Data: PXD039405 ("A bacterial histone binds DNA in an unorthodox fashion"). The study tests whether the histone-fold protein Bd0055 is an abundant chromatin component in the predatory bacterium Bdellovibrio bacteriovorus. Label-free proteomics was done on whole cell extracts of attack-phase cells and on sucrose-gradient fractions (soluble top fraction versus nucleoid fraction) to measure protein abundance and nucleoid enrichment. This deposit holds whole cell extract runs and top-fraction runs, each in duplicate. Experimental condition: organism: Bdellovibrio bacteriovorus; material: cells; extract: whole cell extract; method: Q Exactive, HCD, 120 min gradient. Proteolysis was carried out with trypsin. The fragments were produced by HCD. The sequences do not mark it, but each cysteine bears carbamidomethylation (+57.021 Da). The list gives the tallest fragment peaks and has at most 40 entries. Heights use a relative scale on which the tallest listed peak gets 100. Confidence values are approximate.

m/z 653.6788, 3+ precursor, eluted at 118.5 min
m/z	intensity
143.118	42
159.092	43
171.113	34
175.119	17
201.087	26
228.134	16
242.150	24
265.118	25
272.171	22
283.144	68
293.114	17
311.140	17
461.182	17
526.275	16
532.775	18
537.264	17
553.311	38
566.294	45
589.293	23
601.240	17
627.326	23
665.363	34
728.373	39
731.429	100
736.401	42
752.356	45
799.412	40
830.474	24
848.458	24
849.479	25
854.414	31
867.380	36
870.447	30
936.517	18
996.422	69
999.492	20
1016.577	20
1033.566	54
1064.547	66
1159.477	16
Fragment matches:
566.294,y5
665.363,y6 +V
736.401,y7 +A
849.479,y8 +L
936.517,y9 +S
1033.566,y10 +P
171.113,b2 +GL
242.150,b3 +A
143.118,a2
228.134,internal AVG
Proposed peptides:
- GLAELEANQPSLAVGTFNK | good
Formula: C86H139N23O29 | Calculated mass: 1958.0109 Da | Mass error: +1.9 ppm | Intensity explained: 26% | Backbone bonds with an ion: 8 of 18 | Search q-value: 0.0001 | Observed mass: 1958.015 Da | Order not fixed by the main ion series: G1-L2, E4-Q9, G15-K19